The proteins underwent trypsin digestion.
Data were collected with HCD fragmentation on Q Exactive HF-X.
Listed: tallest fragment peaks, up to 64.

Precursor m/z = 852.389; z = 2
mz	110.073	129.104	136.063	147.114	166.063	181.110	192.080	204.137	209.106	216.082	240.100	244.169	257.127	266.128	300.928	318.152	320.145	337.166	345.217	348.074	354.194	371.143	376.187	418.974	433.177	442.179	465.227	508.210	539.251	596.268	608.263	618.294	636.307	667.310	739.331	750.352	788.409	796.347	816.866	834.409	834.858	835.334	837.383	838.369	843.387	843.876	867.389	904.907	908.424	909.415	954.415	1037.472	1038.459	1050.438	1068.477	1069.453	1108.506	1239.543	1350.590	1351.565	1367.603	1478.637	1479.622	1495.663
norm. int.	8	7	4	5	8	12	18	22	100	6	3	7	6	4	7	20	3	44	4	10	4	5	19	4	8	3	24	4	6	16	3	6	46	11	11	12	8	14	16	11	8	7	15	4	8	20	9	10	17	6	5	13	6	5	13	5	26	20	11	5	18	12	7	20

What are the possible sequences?
AHQQMAEASNPYGDGK
Assignment confidence: confident, 99%

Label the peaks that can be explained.
110.073  imm H
129.104  y1-H2O
147.114  y1
181.110  a2
204.137  y2
209.106  b2
257.127  int QQ
266.128  int HQ
320.145  b3-NH3
337.166  b3
376.187  y4
433.177  int PYGD
465.227  b4
539.251  y5
596.268  b5
618.294  y6-H2O
636.307  y6
667.310  b6
739.331  y14-H2O++
750.352  y7
796.347  b7
816.866  y15++
837.383  y8
843.387  precursor-H2O++
843.876  precursor-NH3++
867.389  b8
908.424  y9
954.415  b9
1037.472  y10
1068.477  b10
1108.506  y11
1239.543  y12
1350.590  y13-NH3
1367.603  y13
1478.637  y14-NH3
1495.663  y14

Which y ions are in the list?
y1, y2, y4, y5, y6, y7, y8, y9, y10, y11, y12, y13, y14 and y15.

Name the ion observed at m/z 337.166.
You are looking at b3 at m/z 337.166, which corresponds to the first 3 residues (AHQ), charge 1+.

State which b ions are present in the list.
b2, b3, b4, b5, b6, b7, b8, b9 and b10.